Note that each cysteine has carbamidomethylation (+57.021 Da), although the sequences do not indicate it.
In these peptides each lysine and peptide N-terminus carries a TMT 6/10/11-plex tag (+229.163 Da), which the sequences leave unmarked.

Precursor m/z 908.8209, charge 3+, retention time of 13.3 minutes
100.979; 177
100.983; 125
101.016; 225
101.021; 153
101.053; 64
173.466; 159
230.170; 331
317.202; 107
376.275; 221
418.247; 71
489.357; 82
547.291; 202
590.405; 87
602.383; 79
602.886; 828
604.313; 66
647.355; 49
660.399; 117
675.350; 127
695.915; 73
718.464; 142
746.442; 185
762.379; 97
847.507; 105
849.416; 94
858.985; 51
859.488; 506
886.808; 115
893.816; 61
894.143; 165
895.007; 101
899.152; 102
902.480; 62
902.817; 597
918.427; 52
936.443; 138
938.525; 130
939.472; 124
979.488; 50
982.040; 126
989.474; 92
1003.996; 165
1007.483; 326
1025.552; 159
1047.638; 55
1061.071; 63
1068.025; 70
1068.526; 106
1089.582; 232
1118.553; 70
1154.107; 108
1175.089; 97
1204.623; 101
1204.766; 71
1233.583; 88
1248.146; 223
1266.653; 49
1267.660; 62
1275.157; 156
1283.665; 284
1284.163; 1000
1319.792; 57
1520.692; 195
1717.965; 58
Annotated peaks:
230.170,tag ion
317.202,b1
376.275,y1
418.247,b2
489.357,y2
547.291,b3
590.405,y3
602.886,y6^2
604.313,b4
647.355,a5
660.399,y7^2
675.350,b5
695.915,y8^2
718.464,y4
746.442,y9^2
762.379,b6
847.507,y5
849.416,b7
859.488,y11^2
895.007,y12^2
902.817,precursor-H2O^3
918.427,b8-H2O
936.443,b8
938.525,y13^2
939.472,b15^2
979.488,a9
982.040,y14^2
989.474,b9-H2O
1003.996,b16^2
1007.483,b9
1025.552,y15^2
1061.071,y16^2
1068.025,b17^2
1068.526,b17^2 isotope
1089.582,y17^2
1118.553,b18^2
1154.107,y18^2
1175.089,b19^2
1204.623,y19^2
1204.766,y6
1233.583,b11
1319.792,y7
1520.692,b14
1717.965,y11
Proposed peptide: STEGASSSAPETADKEQTLK - 99%
Monoisotopic mass: 2723.4434 Da | Error: -0.9 ppm | Explained intensity: 67% | Bonds covered: 18 of 19 | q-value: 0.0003 | Protein's organism: Chaetomium thermophilum

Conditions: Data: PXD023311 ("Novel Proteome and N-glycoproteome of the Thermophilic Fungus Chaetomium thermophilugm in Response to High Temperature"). Sample: Thermochaetoides thermophila. Sample details: strain: CGMCC 3.17990; material: mycelium; medium: CCM medium; time: 3 days growth; temperature: 30, 50 and 55 °C mixed in one TMT set; fraction: 7. enzyme=trypsin. How were the spectra acquired? On Q Exactive Plus, using HCD.